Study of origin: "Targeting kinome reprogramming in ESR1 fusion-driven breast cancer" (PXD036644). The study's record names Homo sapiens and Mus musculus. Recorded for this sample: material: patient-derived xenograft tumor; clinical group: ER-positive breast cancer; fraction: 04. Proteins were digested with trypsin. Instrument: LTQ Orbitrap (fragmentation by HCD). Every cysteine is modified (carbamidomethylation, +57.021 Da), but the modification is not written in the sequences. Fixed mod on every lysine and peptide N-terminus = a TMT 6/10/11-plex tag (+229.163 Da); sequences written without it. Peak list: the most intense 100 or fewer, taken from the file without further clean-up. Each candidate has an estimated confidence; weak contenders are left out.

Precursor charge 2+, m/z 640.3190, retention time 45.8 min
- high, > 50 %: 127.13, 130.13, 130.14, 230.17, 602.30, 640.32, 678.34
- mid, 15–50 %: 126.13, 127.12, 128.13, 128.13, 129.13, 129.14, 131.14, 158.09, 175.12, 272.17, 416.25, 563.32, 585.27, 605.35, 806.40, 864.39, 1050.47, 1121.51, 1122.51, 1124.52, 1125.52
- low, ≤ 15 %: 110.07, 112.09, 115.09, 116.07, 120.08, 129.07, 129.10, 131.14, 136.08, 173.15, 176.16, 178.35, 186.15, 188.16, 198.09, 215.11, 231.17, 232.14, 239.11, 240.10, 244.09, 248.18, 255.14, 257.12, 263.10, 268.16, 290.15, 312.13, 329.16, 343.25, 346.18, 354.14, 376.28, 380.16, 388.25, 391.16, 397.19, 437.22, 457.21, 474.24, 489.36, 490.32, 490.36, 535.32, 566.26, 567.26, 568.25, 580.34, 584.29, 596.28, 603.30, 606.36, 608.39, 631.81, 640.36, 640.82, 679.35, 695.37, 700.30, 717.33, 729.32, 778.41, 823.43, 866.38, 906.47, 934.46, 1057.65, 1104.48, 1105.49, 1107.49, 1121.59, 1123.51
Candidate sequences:
1. WFDQQNGR [99%]
Modifications: only the fixed ones; Chemical formula: C54[13C]4H83N16[15N]O16; Error: -5.8 ppm; Matched intensity: 68%; Bond coverage: 7 of 7; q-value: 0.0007; Observed mass: 1278.623 Da; Termini: one end was not made by the enzyme; Order not shown by the fragments: none
Peak annotations: 112.09 [Imm-R-NH3], 120.08 [Imm-F], 126.13 [reporter], 127.12 [reporter], 127.13 [reporter], 128.13 [reporter], 128.13 [reporter], 129.13 [reporter], 129.14 [reporter], 130.13 [reporter], 130.14 [reporter], 131.14 [reporter], 131.14 [reporter], 158.09 [y1-NH3], 175.12 [y1], 215.11 [y2-NH3], 230.17 [intact tag], 231.17 [intact tag 13C], 232.14 [y2], 329.16 [y3-NH3], 346.18 [y3], 388.25 [a1], 391.16 [int. FDQ], 416.25 [b1], 457.21 [y4-NH3], 474.24 [y4], 535.32 [a2], 563.32 [b2], 585.27 [y5-NH3], 602.30 [y5], 603.30 [y5 13C], 631.81 [prec-NH3(2+)], 640.32 [prec(2+)], 640.82 [prec(2+) 13C], 678.34 [b3], 679.35 [b3 13C], 700.30 [y6-NH3], 717.33 [y6], 778.41 [a4], 806.40 [b4], 864.39 [y7], 906.47 [a5], 934.46 [b5]